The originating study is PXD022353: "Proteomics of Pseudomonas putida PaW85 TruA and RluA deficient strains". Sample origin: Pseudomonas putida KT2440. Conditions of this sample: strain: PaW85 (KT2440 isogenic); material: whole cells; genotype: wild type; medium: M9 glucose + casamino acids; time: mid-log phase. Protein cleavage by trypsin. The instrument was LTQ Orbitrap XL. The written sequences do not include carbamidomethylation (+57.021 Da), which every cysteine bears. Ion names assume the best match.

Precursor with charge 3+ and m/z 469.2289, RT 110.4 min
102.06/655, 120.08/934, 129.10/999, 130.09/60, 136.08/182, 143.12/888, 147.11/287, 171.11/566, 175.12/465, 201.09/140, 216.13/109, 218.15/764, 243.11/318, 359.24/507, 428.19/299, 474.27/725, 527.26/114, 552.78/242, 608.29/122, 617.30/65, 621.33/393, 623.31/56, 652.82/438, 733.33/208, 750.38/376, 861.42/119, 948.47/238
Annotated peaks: y1 +R 175.12; y3 +AI 359.24; y4 +D 474.27; y5 +F 621.33; y6 +E 750.38; b2 +NQ 243.11; b4 +GQ 428.19; b5 +V 527.26; imm(E) 102.06; imm(F) 120.08
Rank 1: NQGQVEEFDAIR
Reliability: firm, 99%
Mods: none
Molecular formula: C59H92N18O22
Calculated monoisotopic mass: 1404.6634 Da
Bonds covered: 8 of 11
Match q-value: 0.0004
Species: Pseudomonas putida
Observed mass: 1404.665 Da
Order not fixed by the main ion series: N1-Q2, G3-Q4, A10-I11